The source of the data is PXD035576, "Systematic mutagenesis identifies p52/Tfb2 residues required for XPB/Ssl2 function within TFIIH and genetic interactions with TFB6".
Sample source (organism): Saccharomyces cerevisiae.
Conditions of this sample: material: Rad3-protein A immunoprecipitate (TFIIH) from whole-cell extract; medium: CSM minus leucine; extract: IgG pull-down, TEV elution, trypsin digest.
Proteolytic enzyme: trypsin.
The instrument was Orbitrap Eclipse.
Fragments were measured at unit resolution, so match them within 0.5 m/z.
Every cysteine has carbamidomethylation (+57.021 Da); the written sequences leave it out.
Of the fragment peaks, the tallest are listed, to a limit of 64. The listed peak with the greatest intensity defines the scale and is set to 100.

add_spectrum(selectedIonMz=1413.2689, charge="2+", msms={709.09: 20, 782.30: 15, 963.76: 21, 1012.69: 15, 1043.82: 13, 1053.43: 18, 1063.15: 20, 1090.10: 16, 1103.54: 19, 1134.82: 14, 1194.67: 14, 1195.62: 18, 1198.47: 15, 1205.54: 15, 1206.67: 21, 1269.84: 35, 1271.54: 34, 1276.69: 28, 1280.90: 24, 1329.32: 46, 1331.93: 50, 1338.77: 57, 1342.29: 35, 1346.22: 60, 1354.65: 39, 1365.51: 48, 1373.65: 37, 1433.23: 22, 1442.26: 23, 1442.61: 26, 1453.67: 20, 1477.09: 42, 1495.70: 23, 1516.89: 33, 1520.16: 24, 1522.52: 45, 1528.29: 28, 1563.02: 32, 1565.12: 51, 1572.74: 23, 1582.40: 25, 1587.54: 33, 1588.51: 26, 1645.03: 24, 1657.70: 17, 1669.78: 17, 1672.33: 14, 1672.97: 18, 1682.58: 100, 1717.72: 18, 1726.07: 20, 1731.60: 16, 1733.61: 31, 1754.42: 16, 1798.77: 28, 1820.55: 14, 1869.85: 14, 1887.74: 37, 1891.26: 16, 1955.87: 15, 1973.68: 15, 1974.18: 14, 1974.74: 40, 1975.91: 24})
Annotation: 782.30 b7 or y15^2; 1477.09 b15; 1563.02 y15
Possible peptides:
1) DLLLLDVAPLSLGVGMQGDMFGIVVPR (possible)
Measured neutral mass: 2824.523 Da